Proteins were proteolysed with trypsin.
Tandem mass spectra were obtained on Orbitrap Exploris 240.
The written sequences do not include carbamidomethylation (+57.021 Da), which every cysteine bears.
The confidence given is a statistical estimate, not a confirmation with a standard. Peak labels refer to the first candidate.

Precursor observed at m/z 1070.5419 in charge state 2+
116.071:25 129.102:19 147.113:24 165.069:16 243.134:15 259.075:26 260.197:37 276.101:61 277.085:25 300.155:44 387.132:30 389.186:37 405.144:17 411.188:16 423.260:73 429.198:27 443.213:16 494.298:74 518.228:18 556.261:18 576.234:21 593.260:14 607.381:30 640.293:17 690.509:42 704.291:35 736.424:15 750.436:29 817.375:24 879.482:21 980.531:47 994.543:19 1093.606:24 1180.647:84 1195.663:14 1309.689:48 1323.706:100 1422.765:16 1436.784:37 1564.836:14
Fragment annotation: 147.113 y1 | 260.197 y2 | 423.260 y3 | 494.298 y4 | 607.381 y5 | 736.424 y6 | 879.482 y7 | 980.531 y8 | 1093.606 y9 | 1180.647 y10 | 1323.706 y11 | 1436.784 y12 | 1564.836 y13 | 300.155 b3 | 429.198 b4 | 576.234 b5 | 704.291 b6 | 817.375 b7 | 129.102 y1-H2O | 411.188 b4-H2O | 640.293 b6-CH4SO | 243.134 internal LE | 259.075 internal EM(+15.99)-H2O | 276.101 internal M(+15.99)Q | 277.085 internal EM(+15.99) | 387.132 internal EM(+15.99)Q-H2O | 389.186 internal M(+15.99)QI | 405.144 internal EM(+15.99)Q | 518.228 internal LEM(+15.99)Q
First choice: ADLEM(+15.99)QIE(+14.02)SLTE(+14.02)ELAYLK (0.55) or ADLEM(+15.99)QIE(+14.02)SLTEE(+14.02)LAYLK (0.35)
Too few site-determining ions to place the modification firmly.